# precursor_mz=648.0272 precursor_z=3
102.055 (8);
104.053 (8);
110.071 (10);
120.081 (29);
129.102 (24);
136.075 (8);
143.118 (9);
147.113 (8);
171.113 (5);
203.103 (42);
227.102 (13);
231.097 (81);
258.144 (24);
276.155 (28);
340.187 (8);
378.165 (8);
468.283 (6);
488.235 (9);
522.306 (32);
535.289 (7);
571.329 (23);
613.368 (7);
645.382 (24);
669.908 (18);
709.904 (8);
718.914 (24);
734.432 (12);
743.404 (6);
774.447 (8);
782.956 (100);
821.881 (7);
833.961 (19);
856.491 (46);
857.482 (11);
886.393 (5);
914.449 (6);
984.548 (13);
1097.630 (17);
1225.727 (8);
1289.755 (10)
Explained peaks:
m/z 102.055: imm(E)
m/z 120.081: imm(F)
m/z 129.102: y1-H2O
m/z 147.113: y1
m/z 203.103: a2
m/z 227.102: int(PE)
m/z 231.097: b2
m/z 258.144: y2-H2O
m/z 276.155: y2
m/z 340.187: int(PEL)
m/z 378.165: b3
m/z 468.283: int(PELK)
m/z 488.235: y4
m/z 522.306: y13^3
m/z 571.329: y14^3
m/z 613.368: y10^2
m/z 669.908: y11^2
m/z 718.914: b12-H2O^2
m/z 734.432: y12^2
m/z 743.404: y6
m/z 774.447: y13-NH3^2
m/z 782.956: y13^2
m/z 833.961: b14^2
m/z 856.491: y7
m/z 984.548: y8
m/z 1097.630: y9
m/z 1225.727: y10
Putative peptide: TEFPELKIQLRVPDEK
Reliability: 99%
Modified residues: none | Calculated monoisotopic mass: 1941.0571 Da | Precursor error: +1.4 ppm | Cleavages seen: 12 of 15 | Protein match: ROK family protein (Amuc_0590, B2UPF0) | Organism: Akkermansia muciniphila | Precursor neutral mass: 1941.060 Da

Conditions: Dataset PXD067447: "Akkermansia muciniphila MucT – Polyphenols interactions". Sample species: Akkermansia muciniphila ATCC BAA-835. Recorded for this sample: strain: MucT (ATCC BAA-835); material: cells; medium: basal medium; treatment: vehicle control; time: 21 h. Digestion enzyme: trypsin. Mass spectrometer Orbitrap Exploris 480, fragmentation HCD.